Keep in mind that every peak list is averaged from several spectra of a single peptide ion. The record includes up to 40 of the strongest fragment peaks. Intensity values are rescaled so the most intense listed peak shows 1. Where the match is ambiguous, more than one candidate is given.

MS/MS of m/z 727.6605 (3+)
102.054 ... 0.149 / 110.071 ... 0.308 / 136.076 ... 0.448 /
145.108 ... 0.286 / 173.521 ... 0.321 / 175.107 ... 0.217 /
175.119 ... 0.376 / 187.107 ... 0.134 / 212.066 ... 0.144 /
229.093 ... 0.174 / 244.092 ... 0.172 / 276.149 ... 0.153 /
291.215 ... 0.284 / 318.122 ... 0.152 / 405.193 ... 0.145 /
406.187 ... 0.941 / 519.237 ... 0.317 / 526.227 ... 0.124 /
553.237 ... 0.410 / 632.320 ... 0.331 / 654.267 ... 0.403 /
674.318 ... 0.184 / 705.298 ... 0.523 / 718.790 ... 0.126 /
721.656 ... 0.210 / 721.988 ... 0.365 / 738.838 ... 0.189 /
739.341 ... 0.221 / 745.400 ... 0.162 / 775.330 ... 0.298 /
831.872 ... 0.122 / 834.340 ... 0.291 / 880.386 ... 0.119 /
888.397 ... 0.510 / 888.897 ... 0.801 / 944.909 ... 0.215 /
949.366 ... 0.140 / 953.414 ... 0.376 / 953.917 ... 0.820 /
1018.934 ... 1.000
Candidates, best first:
* [+144.1021]-MENIIESDRDEPSDAC[+57.0215]R, 99%
Modified residues: an iTRAQ 4-plex tag on the N-terminus and carbamidomethylation on C16; Calculated mass: 2179.9596 Da; Intensity explained: 75%; Bonds covered: 12 of 16; Order not shown by the fragments: S7-D8, P12-D14, A15-C16
Peak assignments: 102.054 immonium E | 145.108 whole tag | 175.119 y1 | 244.092 int. EN | 276.149 b1 | 318.122 y2-NH3 | 405.193 b2 | 406.187 y3 | 519.237 b3 | 553.237 y9^2+ | 632.320 b4 | 654.267 y11^2+ | 674.318 b10^2+ | 705.298 y6 | 718.790 y12^2+ | 721.656 precursor-H2O^3+ | 721.988 precursor-NH3^3+ | 738.838 b11^2+ | 739.341 b11^2+ 13C | 745.400 b5 | 775.330 y13^2+ | 831.872 y14^2+ | 834.340 y7 | 880.386 y15-NH3^2+ | 888.397 b14^2+ | 888.897 y15^2+ | 944.909 y16-NH3^2+ | 949.366 y8 | 953.414 y16^2+ | 953.917 y16^2+ 13C

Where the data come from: Organism(s): Plasmodium falciparum. Precursor fragmentation: HCD.